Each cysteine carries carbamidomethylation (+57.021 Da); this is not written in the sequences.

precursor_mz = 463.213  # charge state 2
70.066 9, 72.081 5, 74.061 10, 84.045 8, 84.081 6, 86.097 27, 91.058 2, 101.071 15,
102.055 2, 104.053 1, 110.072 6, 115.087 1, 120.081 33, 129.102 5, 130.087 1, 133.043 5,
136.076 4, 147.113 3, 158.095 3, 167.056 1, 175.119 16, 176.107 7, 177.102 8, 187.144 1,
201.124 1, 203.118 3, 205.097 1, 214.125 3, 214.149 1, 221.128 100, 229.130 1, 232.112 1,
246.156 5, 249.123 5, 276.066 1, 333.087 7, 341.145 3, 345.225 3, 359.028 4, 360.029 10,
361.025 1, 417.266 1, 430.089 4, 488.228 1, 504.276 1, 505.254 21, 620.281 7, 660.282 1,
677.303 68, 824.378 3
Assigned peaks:
y1 175.119
y2 246.156
y3 345.225
y4 505.254
y5 620.281
y6 677.303
y7 824.378
b2 249.123
y1-NH3 158.095
y2-NH3 229.130
y4-NH3 488.228
y6-NH3 660.282
a1 74.061
a2 221.128
internal FG-CO 177.102
internal FG 205.097
internal DC 276.066
internal GDC 333.087
Imm-V 72.081
Imm-F 120.081
Imm-C(cam) 133.043
Candidate: TFGDCVAR
Estimated confidence: 0.99
Chemical formula: C38H60N12O13S | Theoretical neutral mass: 924.4124 Da | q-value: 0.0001 | From protein: serine--tRNA ligase (DPMN_004336, A0A9D4MSH3) | Residues whose order the peaks leave open: none

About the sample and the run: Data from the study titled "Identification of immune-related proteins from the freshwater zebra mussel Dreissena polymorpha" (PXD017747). Sample species: Dreissena polymorpha. The proteins had been digested by trypsin. Instrument = Q Exactive HF.